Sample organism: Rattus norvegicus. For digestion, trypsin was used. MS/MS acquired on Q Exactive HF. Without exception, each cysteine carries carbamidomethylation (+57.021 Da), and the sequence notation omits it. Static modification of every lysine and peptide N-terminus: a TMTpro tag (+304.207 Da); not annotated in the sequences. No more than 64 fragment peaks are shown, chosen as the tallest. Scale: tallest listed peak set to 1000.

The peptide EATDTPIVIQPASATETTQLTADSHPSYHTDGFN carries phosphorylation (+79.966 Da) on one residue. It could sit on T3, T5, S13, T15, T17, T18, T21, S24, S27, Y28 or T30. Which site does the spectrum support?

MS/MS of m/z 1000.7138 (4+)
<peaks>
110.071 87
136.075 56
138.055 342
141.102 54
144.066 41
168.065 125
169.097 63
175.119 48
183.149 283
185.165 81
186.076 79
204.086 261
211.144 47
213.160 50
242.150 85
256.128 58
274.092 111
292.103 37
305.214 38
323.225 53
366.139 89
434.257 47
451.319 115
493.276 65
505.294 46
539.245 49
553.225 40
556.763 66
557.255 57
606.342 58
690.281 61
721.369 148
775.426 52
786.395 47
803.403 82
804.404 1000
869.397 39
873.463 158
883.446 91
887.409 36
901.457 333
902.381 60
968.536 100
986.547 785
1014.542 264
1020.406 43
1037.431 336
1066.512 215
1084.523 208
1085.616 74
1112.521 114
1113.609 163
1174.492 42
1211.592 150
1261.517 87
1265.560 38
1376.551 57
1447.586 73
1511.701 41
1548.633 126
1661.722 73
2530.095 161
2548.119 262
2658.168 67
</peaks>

The assignment to T5 agrees with b3 at 606.342 and b4 at 721.369, while the assignment to T3 does not. The ion evidence from b7 at 1112.521, b8 at 1211.592 and y24 at 2548.119 matches a modified T5 and not a modification on S13. With the modification on T5 there is a fit to b7 at 1112.521, b8 at 1211.592 and y24 at 2548.119; with it on T15 there is not. The position is T5, as in EATDT[+79.9663]PIVIQPASATETTQLTADSHPSYHTDGFN.

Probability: 99%
Peak identities:
m/z 553.225: y5
m/z 690.281: y6
m/z 1037.431: y9
m/z 1174.492: y10
m/z 1261.517: y11
m/z 1376.551: y12
m/z 1447.586: y13
m/z 1548.633: y14
m/z 1661.722: y15
m/z 2548.119: y24
m/z 434.257: b1
m/z 505.294: b2
m/z 606.342: b3
m/z 721.369: b4
m/z 902.381: b5
m/z 1112.521: b7
m/z 1211.592: b8
m/z 1020.406: y9-17
m/z 2530.095: y24-18
m/z 1265.560: y24-18(2+)
m/z 2658.168: y25-18
m/z 804.404: b5-98
m/z 901.457: b6-98
m/z 1014.542: b7-98
m/z 1113.609: b8-98
m/z 1084.523: a7
m/z 141.102: internal-PA-28
m/z 169.097: internal-PA
m/z 183.149: internal-PI-28
m/z 185.165: internal-IV-28
m/z 211.144: internal-PI
m/z 213.160: internal-IV
m/z 242.150: internal-IQ
m/z 256.128: internal-PAS
m/z 557.255: internal-PASATE
m/z 110.071: imm H
m/z 136.075: imm Y
m/z 305.214: whole tag